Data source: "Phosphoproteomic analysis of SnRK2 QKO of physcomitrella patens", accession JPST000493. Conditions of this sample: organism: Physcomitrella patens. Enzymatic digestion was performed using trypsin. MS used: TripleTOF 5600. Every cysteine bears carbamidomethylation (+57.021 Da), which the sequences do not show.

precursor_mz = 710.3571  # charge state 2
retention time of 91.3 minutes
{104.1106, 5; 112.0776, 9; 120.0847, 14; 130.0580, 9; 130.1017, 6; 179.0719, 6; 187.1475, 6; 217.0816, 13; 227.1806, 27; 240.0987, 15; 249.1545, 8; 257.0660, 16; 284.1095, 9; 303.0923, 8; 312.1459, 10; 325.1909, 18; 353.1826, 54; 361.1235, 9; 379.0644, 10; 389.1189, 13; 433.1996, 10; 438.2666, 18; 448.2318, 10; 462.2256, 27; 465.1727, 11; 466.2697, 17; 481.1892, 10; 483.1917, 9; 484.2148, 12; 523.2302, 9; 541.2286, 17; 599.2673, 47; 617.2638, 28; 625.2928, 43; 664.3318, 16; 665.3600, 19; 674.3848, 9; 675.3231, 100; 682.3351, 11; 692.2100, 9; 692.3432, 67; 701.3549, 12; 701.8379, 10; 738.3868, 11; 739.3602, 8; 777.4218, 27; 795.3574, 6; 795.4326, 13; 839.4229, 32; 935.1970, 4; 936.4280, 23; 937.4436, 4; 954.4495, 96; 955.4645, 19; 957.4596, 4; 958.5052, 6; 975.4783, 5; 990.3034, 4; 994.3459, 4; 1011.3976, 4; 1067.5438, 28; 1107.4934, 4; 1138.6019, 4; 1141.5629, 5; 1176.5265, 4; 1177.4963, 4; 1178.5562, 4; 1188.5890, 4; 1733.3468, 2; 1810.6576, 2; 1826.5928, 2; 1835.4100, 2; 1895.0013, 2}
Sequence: [-17.0265]-QQLIDTLYGTER (prob. 99%)
Theoretical neutral mass: 1418.7042 Da
Bond coverage: 7 of 11
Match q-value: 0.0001
Neutral mass: 1418.700 Da
Residues the ladder does not order: Q1-Q2, G9-R12
Fragment annotation:
217.0816	internal DT
240.0987	b2
325.1909	a3
353.1826	b3
462.2256	y4
466.2697	b4
625.2928	y5
664.3318	b6-H2O
682.3351	b6
701.3549	precursor-H2O++
701.8379	precursor-NH3++
738.3868	y6
777.4218	b7-H2O
795.4326	b7
839.4229	y7
936.4280	y8-H2O
937.4436	y8-NH3
954.4495	y8
958.5052	b8
1067.5438	y9